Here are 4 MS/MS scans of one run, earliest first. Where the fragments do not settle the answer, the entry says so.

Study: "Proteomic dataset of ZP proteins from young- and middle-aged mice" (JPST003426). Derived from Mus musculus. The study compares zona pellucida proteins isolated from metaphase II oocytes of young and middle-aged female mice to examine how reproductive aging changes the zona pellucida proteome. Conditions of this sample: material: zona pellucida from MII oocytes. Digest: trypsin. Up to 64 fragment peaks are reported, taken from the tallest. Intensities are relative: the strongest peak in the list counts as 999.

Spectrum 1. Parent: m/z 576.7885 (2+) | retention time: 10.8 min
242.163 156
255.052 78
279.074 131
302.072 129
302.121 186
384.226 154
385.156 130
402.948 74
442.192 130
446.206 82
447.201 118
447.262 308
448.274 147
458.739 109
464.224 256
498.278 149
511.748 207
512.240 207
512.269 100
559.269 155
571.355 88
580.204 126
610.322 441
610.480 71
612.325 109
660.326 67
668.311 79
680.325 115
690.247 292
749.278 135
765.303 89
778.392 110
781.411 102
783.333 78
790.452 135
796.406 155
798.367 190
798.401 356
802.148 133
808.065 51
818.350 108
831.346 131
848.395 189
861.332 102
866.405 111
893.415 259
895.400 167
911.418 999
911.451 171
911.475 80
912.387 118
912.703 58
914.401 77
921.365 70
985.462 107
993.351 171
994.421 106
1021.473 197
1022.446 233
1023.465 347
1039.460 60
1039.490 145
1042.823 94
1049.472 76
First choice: IQDWYD[Carbamidomethyl]KK - outside chance / IQDWYDK[Carbamidomethyl]K - outside chance
Positional isomers that this scan does not fully resolve.
Fragment ions, assuming the first:
447.26,y3
610.32,y4
778.39,y5-H2O
796.41,y5
861.33,b6-NH3
893.42,y6-H2O
911.42,y6
1021.47,y7-H2O
1022.45,y7-NH3
1039.49,y7

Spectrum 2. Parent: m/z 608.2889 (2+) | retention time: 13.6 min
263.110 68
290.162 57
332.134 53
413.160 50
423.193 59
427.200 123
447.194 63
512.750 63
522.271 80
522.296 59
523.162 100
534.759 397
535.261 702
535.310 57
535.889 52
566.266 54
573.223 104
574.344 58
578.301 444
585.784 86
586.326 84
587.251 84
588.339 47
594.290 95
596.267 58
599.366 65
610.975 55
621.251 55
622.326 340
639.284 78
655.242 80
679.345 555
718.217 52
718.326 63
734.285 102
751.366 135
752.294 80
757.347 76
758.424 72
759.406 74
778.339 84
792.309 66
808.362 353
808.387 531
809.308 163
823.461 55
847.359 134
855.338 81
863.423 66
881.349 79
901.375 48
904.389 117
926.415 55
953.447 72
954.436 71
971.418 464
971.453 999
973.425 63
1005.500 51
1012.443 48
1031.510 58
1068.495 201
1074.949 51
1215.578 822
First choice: FPYETC[Carbamidomethyl]TIK[Carbamidomethyl] - uncertain / FPYE[Carbamidomethyl]TC[Carbamidomethyl]TIK - outside chance
Positional isomers that this scan does not fully resolve.
Fragment ions, assuming the first:
534.76,y8 2+
578.30,y4
679.35,y5
752.29,internal PYETC[Carbamidomethyl]T
808.39,y6
881.35,b7-H2O
953.45,y7-H2O
954.44,y7-NH3
971.45,y7
1012.44,b8
1068.50,y8
1215.58,precursor

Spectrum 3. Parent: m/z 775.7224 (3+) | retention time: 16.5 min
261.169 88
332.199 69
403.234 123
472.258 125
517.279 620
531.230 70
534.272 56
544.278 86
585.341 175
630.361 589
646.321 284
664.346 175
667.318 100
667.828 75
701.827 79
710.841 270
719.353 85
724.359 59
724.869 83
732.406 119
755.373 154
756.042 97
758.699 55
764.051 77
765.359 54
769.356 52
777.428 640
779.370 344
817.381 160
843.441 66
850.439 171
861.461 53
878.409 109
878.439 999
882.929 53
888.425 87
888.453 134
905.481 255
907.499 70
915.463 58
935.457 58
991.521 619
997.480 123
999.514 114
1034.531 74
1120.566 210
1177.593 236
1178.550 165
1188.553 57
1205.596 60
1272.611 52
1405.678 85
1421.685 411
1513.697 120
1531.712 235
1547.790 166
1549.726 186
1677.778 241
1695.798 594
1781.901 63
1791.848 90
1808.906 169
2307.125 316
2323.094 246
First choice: GDRSSLYLVEGSGDSSGPSRPAK at M+3 - uncertain
Fragment ions:
779.37,b7
991.52,b9
1120.57,b10
1177.59,b11

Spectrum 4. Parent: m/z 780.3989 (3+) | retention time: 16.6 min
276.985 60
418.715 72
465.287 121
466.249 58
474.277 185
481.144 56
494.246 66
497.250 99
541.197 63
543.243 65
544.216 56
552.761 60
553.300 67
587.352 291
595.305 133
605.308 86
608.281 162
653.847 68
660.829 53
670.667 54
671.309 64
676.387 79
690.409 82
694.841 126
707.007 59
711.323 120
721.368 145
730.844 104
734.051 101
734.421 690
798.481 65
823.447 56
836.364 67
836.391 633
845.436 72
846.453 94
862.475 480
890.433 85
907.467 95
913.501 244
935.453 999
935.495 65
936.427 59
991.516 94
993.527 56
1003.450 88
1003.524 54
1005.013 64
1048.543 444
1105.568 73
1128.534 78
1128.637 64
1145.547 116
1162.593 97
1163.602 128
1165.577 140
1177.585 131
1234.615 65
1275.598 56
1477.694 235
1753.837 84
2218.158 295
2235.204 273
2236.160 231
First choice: no reliable match